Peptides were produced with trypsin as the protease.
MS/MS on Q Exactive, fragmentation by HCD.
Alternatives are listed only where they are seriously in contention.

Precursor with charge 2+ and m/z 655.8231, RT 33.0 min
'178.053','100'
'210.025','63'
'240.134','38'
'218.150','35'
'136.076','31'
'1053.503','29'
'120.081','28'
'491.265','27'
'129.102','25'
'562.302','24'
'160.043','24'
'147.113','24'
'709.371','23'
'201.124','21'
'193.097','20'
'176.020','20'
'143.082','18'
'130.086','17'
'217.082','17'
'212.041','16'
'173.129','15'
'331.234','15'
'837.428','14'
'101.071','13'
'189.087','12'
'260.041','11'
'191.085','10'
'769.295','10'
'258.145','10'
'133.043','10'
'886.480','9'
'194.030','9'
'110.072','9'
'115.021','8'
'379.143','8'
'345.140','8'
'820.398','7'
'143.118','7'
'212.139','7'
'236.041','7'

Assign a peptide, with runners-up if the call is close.
GSISEQFAC(cam)IAK
ID confidence: 99%

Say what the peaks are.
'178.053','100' n/a
'210.025','63' n/a
'240.134','38' b3-H2O
'218.150','35' y2
'136.076','31' n/a
'1053.503','29' y9
'120.081','28' imm. F
'491.265','27' y4
'129.102','25' y1-H2O
'562.302','24' y5
'160.043','24' n/a
'147.113','24' y1
'709.371','23' y6
'201.124','21' y2-NH3
'193.097','20' n/a
'176.020','20' n/a
'143.082','18' n/a
'130.086','17' y1-NH3
'217.082','17' n/a
'212.041','16' n/a
'173.129','15' n/a
'331.234','15' y3
'837.428','14' y7
'101.071','13' imm. Q
'189.087','12' n/a
'260.041','11' n/a
'191.085','10' n/a
'769.295','10' n/a
'258.145','10' b3
'133.043','10' imm. C(cam)
'886.480','9' n/a
'194.030','9' n/a
'110.072','9' n/a
'115.021','8' n/a
'379.143','8' internal FAC(cam)
'345.140','8' internal SEQ
'820.398','7' n/a
'143.118','7' n/a
'212.139','7' n/a
'236.041','7' n/a

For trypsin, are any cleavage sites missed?
No, none.